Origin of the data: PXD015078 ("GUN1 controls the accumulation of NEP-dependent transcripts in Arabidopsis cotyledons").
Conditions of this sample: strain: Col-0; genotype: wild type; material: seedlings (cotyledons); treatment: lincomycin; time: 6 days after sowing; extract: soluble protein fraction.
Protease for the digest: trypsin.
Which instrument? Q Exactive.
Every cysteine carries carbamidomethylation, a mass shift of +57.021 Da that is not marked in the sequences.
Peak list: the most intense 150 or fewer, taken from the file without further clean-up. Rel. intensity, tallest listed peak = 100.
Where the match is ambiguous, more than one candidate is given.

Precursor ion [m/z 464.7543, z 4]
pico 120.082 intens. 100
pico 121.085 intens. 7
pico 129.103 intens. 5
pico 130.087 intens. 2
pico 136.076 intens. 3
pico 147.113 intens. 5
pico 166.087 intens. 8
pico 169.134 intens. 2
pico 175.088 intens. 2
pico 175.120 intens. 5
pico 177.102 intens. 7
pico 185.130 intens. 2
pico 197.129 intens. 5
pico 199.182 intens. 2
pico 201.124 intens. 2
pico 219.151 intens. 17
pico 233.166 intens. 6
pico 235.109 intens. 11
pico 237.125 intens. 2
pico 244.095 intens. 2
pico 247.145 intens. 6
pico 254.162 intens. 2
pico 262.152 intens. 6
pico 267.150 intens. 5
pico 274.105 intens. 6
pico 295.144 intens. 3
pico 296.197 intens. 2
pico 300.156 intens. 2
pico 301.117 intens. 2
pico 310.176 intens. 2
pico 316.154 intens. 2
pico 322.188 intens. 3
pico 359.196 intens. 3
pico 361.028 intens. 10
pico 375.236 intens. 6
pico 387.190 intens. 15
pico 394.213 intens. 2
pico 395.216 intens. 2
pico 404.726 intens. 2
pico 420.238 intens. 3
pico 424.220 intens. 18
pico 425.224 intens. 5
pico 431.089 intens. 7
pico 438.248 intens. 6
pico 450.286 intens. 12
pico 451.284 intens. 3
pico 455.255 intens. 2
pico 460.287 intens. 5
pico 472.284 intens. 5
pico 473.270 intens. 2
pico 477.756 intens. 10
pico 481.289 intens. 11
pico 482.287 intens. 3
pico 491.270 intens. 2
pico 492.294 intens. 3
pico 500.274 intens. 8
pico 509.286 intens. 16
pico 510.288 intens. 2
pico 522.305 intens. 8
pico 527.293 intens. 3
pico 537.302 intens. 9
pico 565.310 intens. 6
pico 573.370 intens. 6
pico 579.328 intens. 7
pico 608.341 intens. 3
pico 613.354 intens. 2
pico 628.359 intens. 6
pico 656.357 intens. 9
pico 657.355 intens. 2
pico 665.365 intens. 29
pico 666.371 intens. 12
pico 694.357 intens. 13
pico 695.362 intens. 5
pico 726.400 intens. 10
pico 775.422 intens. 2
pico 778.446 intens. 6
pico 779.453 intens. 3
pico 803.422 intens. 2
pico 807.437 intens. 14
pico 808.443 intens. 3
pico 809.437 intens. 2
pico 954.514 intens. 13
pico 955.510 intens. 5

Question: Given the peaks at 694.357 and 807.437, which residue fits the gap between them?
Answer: The distance between the peaks is 113.080, which fits the residue mass of leucine or isoleucine (L/I), 113.084.

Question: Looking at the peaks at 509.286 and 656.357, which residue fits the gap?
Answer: The residue mass of phenylalanine (F) is 147.068, which matches the gap of 147.071.

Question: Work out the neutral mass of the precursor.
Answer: 1854.988 Da, the result of (m/z minus 1.00728) times 4.

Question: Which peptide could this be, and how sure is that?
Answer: RPPSAFFVFLEDFRK
Estimated confidence: confident, 99%

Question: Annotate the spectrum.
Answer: Imm-F at 120.082, Imm-F isotope at 121.085, y(1)-H2O at 129.103, y(1)-NH3 at 130.087, y(1) at 147.113, int(FV-CO) at 219.151, int(FV) at 247.145, b(2) at 254.162, int(FF-CO) at 267.150, int(FF) at 295.144, int(FFV) at 394.213, b(4)-H2O at 420.238, b(4) at 438.248, y(3) at 450.286, y(7)++ at 477.756, a(5) at 481.289, b(5)-H2O at 491.270, b(5) at 509.286, b(5) isotope at 510.288, y(8)++ at 527.293, y(4) at 565.310, a(6) at 628.359, b(6) at 656.357, b(6) isotope at 657.355, y(10)-H2O++ at 665.365, y(5) at 694.357, y(5) isotope at 695.362, b(7) at 803.422, y(6) at 807.437, y(6) isotope at 808.443, y(7) at 954.514, y(7) isotope at 955.510